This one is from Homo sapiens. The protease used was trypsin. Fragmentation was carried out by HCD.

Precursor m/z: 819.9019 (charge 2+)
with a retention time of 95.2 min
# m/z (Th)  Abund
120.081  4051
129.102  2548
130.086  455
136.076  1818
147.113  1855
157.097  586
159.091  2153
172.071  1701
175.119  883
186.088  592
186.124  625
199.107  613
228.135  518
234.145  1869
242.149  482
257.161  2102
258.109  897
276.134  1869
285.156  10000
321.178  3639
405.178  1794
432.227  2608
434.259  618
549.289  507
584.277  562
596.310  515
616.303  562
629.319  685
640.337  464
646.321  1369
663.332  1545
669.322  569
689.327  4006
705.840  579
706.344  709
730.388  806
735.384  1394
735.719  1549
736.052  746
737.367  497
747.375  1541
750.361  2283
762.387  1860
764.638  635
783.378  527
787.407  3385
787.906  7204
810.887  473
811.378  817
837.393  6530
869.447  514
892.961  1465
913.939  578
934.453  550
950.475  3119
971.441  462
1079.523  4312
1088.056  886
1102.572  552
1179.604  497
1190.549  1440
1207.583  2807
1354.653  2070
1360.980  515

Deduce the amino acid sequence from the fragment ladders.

With a charge of 2+, the precursor at m/z 819.9019 amounts to 1637.789 Da as a neutral molecule.

Start at 19.018 (water plus a proton) and follow the y series from the C-terminus:
y1 147.113: +128.095 = K
y2 234.145: +87.032 = S
y3 321.178: +87.033 = S
y4 434.259: +113.081 = L/I
y5 549.289: +115.030 = D
y6 663.332: +114.043 = N
y7 750.361: +87.029 = S
y8 837.393: +87.032 = S
y9 950.475: +113.082 = L/I
y10 1079.523: +129.048 = E
y11 1207.583: +128.060 = Q
y12 1354.653: +147.070 = F
The whole peptide (MH+) lies 284.14 above the last y ion, matching perhaps F + H, or Q + R (order unknown)

b series read N-terminus first; origin at a proton (1.007):
b2 172.071: +171.064 = perhaps G + N (order unknown)
b3 285.156: +113.085 = L/I
b4 432.227: +147.071 = F
b6 689.327: +257.100 = perhaps A + W, or C(+57.02) + P, or E + Q (order unknown)

What the steps support is <171.064>LFQELSSNDLSSK; they leave the rest open. Any L could be I.

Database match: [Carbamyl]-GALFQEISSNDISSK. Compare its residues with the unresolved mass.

171.064 Da is [Carbamyl]-GA, whose residues add up to 171.064.
Its calculated mass is 1637.790 Da, and the precursor gives 1637.789.

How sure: almost certain, 99%
Identified fragments: {"imm F": 120.081, "y(1)-H2O": 129.102, "y(1)-NH3": 130.086, "y(1)": 147.113, "b(2)": 172.071, "y(2)": 234.145, "a(3)": 257.161, "int(QE)": 258.109, "int(FQ)": 276.134, "b(3)": 285.156, "y(3)": 321.178, "int(FQE)": 405.178, "b(4)": 432.227, "y(4)": 434.259, "y(5)": 549.289, "y(6)": 663.332, "y(12)-NH3^2": 669.322, "b(6)": 689.327, "y(7)": 750.361, "precursor-H2O^2": 810.887, "y(8)": 837.393, "y(9)": 950.475, "y(10)": 1079.523, "y(11)-NH3": 1190.549, "y(11)": 1207.583, "y(12)": 1354.653}